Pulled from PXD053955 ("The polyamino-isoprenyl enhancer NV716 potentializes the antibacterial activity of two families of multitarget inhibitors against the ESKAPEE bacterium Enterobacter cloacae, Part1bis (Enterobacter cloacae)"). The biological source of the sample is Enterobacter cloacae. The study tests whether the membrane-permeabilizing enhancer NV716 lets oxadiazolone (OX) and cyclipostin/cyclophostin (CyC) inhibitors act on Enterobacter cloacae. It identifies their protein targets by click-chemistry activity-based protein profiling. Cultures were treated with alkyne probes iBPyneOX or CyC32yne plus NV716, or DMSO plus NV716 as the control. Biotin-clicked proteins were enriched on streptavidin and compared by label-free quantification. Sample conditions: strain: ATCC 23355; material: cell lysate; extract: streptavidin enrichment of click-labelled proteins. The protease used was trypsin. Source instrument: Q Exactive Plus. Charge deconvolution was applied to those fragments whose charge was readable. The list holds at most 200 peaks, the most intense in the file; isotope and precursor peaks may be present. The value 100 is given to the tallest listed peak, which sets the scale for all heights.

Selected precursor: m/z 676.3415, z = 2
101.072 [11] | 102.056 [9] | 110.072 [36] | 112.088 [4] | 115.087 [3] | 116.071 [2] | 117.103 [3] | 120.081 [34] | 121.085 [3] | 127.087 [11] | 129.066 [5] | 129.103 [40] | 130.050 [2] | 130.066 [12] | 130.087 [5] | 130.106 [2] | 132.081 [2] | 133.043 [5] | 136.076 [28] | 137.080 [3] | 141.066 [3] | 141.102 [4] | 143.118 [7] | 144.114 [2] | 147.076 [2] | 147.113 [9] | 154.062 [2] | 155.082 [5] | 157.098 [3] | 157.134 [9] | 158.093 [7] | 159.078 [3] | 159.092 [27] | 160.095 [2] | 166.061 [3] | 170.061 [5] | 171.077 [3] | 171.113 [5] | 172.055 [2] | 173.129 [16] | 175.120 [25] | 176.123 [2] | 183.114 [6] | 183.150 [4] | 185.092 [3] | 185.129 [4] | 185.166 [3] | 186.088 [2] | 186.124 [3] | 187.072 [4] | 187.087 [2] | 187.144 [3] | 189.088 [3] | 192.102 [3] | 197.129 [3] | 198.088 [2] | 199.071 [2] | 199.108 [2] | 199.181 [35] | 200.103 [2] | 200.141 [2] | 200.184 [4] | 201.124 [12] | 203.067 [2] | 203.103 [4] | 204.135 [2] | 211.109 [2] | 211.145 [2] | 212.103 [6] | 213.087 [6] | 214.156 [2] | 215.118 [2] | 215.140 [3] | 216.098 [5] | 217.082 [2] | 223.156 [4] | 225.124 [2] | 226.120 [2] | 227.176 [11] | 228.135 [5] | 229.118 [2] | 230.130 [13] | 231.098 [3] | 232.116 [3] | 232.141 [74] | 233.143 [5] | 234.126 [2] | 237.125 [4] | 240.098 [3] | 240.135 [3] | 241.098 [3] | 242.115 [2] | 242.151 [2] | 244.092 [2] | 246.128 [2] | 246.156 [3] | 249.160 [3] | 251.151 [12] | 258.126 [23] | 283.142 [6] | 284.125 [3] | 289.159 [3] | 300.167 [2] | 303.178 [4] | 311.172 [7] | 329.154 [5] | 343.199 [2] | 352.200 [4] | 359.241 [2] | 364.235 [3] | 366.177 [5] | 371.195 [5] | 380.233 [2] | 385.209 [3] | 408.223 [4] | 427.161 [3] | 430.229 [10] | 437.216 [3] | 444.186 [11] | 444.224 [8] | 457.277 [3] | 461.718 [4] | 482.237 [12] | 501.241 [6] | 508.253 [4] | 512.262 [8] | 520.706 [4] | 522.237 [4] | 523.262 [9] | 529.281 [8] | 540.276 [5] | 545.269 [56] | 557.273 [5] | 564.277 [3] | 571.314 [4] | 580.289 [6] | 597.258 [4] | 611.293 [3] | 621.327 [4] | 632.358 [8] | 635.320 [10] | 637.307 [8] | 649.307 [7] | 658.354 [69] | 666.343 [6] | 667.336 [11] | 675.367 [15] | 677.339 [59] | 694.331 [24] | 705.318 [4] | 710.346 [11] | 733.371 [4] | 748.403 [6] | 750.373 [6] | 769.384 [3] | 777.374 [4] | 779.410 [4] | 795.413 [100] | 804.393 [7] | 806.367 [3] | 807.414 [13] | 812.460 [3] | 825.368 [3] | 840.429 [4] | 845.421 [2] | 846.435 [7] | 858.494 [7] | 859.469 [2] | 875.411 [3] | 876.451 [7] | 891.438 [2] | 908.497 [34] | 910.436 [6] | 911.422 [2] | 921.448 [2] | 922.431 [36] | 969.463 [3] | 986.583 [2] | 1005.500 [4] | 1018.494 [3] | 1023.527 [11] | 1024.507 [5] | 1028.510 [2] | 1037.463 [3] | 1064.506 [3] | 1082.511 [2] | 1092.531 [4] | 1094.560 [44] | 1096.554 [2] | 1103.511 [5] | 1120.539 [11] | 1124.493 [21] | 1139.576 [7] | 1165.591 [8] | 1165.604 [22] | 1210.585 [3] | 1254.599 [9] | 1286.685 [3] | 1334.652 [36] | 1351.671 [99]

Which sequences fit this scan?
1. WAADIHITPDGR (prob. 0.99)

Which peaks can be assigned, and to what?
| m/z | ion |
|---|---|
| 175.120 | y1 |
| 232.141 | y2 |
| 444.224 | y4 |
| 545.269 | y5 |
| 658.354 | y6 |
| 795.413 | y7 |
| 908.497 | y8 |
| 1023.527 | y9 |
| 512.262 | y9++ |
| 1094.560 | y10 |
| 1165.591 | y11 |
| 258.126 | b2 |
| 444.186 | b4 |
| 557.273 | b5 |
| 694.331 | b6 |
| 807.414 | b7 |
| 1005.500 | b9 |
| 1120.539 | b10 |
| 158.093 | y1-NH3 |
| 215.118 | y2-NH3 |
| 329.154 | y3-H2O |
| 580.289 | b11-H2O++ |
| 230.130 | a2 |
| 529.281 | a5 |
| 667.336 | p-H2O++ |
| 1351.671 | p |
| 159.078 | AD-CO internal |
| 171.113 | TP-CO internal |
| 185.092 | PD-CO internal |
| 187.072 | AD internal |
| 187.144 | IT-CO internal |
| 197.129 | IT-H2O internal |
| 199.108 | TP internal |
| 201.124 | DI-CO internal |
| 213.087 | PD internal |
| 215.140 | IT internal |
| 223.156 | IH-CO internal |
| 229.118 | DI internal |
| 251.151 | IH internal |
| 352.200 | HIT internal |
| 364.235 | IHI internal |
| 366.177 | DIH internal |
| 371.195 | AADI internal |
| 437.216 | ADIH internal |
| 110.072 | immonium H |
| 112.088 | immonium R-NH3 |
| 159.092 | immonium W |
| 160.095 | immonium W isotope |
| 176.123 | y1 isotope |
| 233.143 | y2 isotope |

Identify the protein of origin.
6-phosphogluconolactonase (pgl, A0AB37VKR2), residues 230 to 241.

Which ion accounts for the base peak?
m/z 795.413 represents y7, namely the last 7 residues (HITPDGR), charge 1+.

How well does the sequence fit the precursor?
The m/z should be 676.3413 in theory, so the error is +0.3 ppm.

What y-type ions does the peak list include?
y1, y2, y4, y5, y6, y7, y8, y9, y10 and y11.